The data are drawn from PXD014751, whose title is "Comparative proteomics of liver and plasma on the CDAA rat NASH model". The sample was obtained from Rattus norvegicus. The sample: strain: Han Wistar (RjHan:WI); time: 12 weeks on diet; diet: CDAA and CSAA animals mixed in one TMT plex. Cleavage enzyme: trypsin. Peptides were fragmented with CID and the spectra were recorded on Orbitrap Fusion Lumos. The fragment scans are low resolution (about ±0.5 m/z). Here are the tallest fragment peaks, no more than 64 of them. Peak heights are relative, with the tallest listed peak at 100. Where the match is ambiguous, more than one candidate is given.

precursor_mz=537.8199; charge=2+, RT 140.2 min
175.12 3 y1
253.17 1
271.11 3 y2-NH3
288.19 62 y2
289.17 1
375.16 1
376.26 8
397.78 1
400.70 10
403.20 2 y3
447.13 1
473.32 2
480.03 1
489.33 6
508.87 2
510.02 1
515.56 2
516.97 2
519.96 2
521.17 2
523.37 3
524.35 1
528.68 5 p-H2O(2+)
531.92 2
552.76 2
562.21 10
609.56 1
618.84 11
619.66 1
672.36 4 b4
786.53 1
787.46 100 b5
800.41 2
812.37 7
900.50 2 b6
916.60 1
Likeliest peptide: [+229.1629]-SILEDLR, probability 0.65; else [+229.1629]-SIIEDLR, probability 0.10
The I/L forms fit the peaks equally well.
Observed mass: 1073.625 Da